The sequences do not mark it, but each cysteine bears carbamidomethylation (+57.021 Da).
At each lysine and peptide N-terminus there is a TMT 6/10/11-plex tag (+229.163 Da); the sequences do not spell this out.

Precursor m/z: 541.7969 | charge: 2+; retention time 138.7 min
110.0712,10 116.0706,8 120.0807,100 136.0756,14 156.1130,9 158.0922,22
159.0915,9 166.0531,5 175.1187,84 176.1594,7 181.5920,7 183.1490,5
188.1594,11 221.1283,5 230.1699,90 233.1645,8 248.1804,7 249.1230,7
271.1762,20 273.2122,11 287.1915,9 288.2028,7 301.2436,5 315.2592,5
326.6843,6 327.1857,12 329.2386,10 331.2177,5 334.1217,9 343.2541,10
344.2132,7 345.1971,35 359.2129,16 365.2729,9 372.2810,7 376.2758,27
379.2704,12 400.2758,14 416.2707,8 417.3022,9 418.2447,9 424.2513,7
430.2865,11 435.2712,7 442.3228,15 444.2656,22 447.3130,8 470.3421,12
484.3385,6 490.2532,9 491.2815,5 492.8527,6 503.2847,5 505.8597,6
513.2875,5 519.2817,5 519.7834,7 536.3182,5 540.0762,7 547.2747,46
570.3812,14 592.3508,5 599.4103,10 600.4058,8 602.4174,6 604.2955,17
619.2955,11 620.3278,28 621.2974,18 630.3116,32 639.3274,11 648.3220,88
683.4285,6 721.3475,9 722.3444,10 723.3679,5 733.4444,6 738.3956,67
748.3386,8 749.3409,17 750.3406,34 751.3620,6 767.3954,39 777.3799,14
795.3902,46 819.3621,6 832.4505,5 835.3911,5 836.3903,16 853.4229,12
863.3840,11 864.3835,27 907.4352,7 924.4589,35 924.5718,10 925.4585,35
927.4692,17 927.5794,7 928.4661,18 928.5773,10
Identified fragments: Imm-F (120.0807) | tag ion (230.1699) | b4 (648.3220) | y1 (175.1187) | y6 (738.3956) | b1 (345.1971) | b4-H2O (630.3116) | a4 (620.3278) | y1-NH3 (158.0922) | b2 (444.2656) | y5 (639.3274) | y3-NH3 (418.2447) | a2 (416.2707) | y3 (435.2712)
Matches:
* DVGM[Oxidation]IFR - tentative, 55%
* DVGM[Oxidation]FIR - speculative, 25%

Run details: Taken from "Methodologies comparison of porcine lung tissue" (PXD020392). The sample derives from Sus scrofa domesticus. Lung proteins extracted by boiling in SDS/NP-40 lysis buffer, BCA and in-gel quantitation, TMT 11-plex labelling, peptide fractionation, Orbitrap LC-MS with MS2, SPS-MS3 or RTS-MS3 acquisition. Experimental condition: material: lung tissue; tmt mix: control and hydrogen sulfide inhalation lung samples; fraction: fraction 4. The protease used was trypsin. Instrument: Orbitrap Fusion Lumos, HCD.